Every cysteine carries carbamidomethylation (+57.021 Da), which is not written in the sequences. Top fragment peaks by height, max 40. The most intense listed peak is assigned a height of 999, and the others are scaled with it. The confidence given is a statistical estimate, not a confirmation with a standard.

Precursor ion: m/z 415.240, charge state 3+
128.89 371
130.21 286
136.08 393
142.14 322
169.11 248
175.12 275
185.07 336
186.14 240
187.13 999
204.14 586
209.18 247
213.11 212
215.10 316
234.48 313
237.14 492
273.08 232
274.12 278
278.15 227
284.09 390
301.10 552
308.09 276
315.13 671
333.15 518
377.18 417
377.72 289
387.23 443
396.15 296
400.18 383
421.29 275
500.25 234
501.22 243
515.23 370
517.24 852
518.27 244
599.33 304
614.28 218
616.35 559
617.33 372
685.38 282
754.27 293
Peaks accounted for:
187.13  a2
517.24  y5
315.13  b5 2+ or y3-H2O
204.14  y2
616.35  y6
333.15  y3
377.18  y7 2+
136.08  Imm-Y
400.18  b7 2+
515.23  y9 2+
215.10  b2
518.27  y5 isotope
500.25  y5-NH3
Match: LTLYHVAIEGK
Certainty: 0.99
Close rivals: none close
Modifications: none
Chemical formula: C58H94N14O16
Share of listed intensity explained: 44%
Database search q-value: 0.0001
Organism: Trichodesmium erythraeum
Neutral mass: 1242.698 Da

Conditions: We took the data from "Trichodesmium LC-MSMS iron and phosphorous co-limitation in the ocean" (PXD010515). Sample origin: Trichodesmium erythraeum IMS101. Experimental condition: strain: IMS101. The peptides come from proteins digested with trypsin. Instrument = Orbitrap Fusion. Expect fragment mass errors of up to 0.5 m/z.